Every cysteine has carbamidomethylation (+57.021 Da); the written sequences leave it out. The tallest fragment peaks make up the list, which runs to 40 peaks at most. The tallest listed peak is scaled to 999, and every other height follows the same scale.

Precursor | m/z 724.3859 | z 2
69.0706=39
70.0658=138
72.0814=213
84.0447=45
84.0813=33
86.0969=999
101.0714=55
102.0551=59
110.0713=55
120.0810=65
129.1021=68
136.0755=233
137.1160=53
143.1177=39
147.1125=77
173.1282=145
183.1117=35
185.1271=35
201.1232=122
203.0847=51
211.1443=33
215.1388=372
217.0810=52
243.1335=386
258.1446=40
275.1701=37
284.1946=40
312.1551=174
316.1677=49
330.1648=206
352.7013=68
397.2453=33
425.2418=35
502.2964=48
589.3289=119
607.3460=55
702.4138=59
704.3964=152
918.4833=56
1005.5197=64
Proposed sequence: IESLSSQ[Deamidated]LSNLQK (firm, 99%)
Chemical formula: C61H106N16O24
Monoisotopic mass: 1446.7566 Da
Precursor mass error: +0.5 ppm
Cleavages seen: 9 of 12
Organism: Homo sapiens
Observed mass: 1446.757 Da
Peak annotations:
84.0447: E-18 immonium
84.0813: K-17 immonium
86.0969: L/I immonium
101.0714: Q immonium
102.0551: E immonium
129.1021: y1-18
147.1125: y1
173.1282: internal-SL-28
183.1117: internal-SL-18
201.1232: internal-SL
215.1388: a2
217.0810: internal-ES
243.1335: b2
258.1446: y2-17
275.1701: y2
312.1551: b3-18
330.1648: b3
425.2418: b4-18
502.2964: y4
589.3289: y5
702.4138: y6
918.4833: y8
1005.5197: y9

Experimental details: The sample derives from Homo sapiens. SILAC-labelled U2OS cells treated with proteasome inhibitor or control; subcellular fractionation (cytosol, nucleus, membrane, cytoskeleton, total lysate); protein/peptide fractionation; trypsin digestion; LC-MS/MS on Q Exactive. Experimental condition: strain: U2OS; material: cells; method: SILAC labelling, Q Exactive. The digest was prepared with trypsin. Fragmentation used: HCD.